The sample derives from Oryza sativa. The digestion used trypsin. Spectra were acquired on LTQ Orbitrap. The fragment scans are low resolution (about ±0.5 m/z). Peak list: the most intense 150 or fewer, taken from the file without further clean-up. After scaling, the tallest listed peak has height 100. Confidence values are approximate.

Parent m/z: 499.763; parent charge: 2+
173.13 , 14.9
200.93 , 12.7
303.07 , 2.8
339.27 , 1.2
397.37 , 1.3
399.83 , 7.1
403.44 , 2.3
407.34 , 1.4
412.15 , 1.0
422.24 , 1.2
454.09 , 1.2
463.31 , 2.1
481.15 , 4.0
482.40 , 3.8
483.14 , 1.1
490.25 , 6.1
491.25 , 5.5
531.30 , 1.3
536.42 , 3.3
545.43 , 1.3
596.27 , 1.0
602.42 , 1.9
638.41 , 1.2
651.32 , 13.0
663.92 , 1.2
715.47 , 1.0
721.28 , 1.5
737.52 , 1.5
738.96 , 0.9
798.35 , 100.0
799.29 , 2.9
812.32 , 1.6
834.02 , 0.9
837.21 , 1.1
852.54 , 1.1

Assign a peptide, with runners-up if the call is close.
  SLFDEFLK [99%]

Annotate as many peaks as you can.
536.42 y4 | 651.32 y5 +D | 798.35 y6 +F | 399.83 y6^2 | 200.93 b2 +SL | 463.31 b4 +FD | 173.13 a2 | 799.29 y6 iso1

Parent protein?
Os06g0286351 protein (Os06g0286351, C7J3W0), residues 306 to 313; it is shared, with other genes numbering 3.

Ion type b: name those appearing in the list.
b2 and b4.